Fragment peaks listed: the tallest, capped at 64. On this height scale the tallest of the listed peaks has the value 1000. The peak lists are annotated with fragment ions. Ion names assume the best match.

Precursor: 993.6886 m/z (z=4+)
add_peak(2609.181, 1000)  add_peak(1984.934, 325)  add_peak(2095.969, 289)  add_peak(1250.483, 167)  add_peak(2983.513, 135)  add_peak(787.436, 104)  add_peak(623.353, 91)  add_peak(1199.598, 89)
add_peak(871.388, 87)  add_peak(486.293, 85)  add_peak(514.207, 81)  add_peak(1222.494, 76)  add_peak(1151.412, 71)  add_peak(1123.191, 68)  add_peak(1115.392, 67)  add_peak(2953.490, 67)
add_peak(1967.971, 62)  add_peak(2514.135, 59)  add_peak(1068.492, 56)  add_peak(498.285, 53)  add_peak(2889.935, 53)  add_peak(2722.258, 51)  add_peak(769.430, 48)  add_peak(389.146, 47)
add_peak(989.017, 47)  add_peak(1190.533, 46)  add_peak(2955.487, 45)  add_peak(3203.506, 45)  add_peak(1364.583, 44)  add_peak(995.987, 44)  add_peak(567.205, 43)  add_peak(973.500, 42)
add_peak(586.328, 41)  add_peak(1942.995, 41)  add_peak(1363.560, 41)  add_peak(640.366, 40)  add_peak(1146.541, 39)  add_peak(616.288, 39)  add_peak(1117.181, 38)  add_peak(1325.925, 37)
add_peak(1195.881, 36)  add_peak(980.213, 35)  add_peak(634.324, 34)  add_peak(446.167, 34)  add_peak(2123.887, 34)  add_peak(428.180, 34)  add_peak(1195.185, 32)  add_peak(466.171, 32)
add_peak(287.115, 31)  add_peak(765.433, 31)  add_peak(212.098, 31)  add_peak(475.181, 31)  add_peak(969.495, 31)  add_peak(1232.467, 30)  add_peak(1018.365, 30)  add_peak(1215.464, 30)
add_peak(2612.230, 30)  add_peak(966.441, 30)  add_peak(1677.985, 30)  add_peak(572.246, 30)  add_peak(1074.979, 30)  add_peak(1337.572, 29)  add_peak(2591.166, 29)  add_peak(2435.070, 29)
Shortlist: no peptide assigned
Precursor neutral mass: 3970.725 Da

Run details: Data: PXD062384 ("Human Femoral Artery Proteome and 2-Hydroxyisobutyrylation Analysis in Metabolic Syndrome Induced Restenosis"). The sample under study is from Homo sapiens. The digestion used trypsin. Spectrometer: timsTOF Pro. The software merged each recognised isotope cluster into one peak at charge 1.